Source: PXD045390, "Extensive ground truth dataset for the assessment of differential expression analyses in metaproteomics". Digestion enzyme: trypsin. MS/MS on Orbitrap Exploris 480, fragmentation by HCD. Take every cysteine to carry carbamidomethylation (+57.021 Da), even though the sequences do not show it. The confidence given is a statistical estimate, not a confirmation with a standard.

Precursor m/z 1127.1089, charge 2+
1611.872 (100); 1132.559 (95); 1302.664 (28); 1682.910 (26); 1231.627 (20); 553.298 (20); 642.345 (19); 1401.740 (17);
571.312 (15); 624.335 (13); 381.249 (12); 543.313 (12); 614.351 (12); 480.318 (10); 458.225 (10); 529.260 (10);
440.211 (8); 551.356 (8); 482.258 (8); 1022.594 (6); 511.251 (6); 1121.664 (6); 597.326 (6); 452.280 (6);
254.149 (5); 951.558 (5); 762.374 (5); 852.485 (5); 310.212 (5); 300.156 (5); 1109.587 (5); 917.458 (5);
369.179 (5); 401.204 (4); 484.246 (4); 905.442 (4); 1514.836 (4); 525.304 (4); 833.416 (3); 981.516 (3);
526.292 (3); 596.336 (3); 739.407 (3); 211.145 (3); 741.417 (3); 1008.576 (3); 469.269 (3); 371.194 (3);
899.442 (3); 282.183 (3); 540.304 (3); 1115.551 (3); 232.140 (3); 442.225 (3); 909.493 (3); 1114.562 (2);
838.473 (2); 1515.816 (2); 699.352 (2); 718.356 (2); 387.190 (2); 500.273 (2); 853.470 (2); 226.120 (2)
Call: ASLEGIAPIVAVPTTAGTGSEVGR (confidence 99%)
Theoretical neutral mass: 2252.2012 Da
Precursor error: +0.9 ppm
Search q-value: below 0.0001
Labelled peaks: 211.145 = int(PI); 232.140 = y2; 254.149 = b3-H2O; 282.183 = int(IAP); 300.156 = int(LEG); 310.212 = int(PIV); 371.194 = int(EGIA); 381.249 = int(APIV); 387.190 = int(SLEG); 401.204 = b4; 440.211 = b5-H2O; 458.225 = b5; 480.318 = int(PIVAV); 529.260 = int(PTTAGT); 543.313 = a6; 553.298 = b6-H2O; 571.312 = b6; 614.351 = a7; 624.335 = b7-H2O; 642.345 = b7; 739.407 = b8; 762.374 = y8; 833.416 = y9; 852.485 = b9; 951.558 = b10; 1022.594 = b11; 1114.562 = y12-H2O; 1115.551 = y12-NH3; 1121.664 = b12; 1132.559 = y12; 1231.627 = y13; 1302.664 = y14; 1401.740 = y15; 1514.836 = y16; 1611.872 = y17; 1682.910 = y18